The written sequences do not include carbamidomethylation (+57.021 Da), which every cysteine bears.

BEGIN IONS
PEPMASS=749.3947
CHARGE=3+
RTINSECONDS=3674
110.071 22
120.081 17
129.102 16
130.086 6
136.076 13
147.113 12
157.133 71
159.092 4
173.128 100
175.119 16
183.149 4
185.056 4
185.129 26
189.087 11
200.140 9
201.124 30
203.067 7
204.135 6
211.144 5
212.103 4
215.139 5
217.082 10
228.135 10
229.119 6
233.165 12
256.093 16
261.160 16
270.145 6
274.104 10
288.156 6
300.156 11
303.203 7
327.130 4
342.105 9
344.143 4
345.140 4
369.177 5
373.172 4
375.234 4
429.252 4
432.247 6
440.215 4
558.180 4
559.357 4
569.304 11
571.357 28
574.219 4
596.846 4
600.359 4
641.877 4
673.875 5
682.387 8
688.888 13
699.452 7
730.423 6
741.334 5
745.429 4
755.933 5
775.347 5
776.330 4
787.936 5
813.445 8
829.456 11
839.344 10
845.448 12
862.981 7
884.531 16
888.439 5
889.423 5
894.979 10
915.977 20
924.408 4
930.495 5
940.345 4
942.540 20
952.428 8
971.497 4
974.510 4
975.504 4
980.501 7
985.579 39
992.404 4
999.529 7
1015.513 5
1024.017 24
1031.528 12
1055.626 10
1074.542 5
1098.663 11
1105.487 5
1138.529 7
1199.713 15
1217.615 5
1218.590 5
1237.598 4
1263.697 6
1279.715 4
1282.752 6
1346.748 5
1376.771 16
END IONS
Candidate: AIDSAVDDLM(+15.99)TITGQKPVVTR, probability 99%
Chemical formula: C95H164N26O34S
Theoretical neutral mass: 2245.1624 Da
Error: -0.1 ppm
Matched intensity: 38%
Cleavages seen: 16 of 20
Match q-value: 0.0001
Source protein: Large ribosomal subunit protein uL5 (rplE, A0A857DH85)
Location: 49-69
Protein's organism: Dehalobacter restrictus
Neutral mass: 2245.162 Da
Identified fragments: a2 (157.133); y1 (175.119); b2 (185.129); internal DSA-18 (256.093); internal DSA (274.104); b3 (300.156); internal DDL (344.143); b4-18 (369.177); internal DSAV (373.172); y3 (375.234); b5-18 (440.215); y5 (571.357); y11^2+ (600.359); y12-64^2+ (641.877); y12^2+ (673.875); y6 (699.452); y13^2+ (730.423); y14-64^2+ (755.933); y14^2+ (787.936); y15-64^2+ (813.445); y15^2+ (845.448); y16-64^2+ (862.981); y8 (884.531); y16^2+ (894.979); y17^2+ (930.495); y9 (985.579); y19-64^2+ (999.529); y19^2+ (1031.528); y10 (1098.663); y11 (1199.713); y12-64 (1282.752); y12 (1346.748)

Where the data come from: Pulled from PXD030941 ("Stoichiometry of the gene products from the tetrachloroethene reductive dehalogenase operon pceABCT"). The sample derives from Dehalobacter restrictus. Digestion enzyme: trypsin. Instrument: Orbitrap Exploris 480, HCD.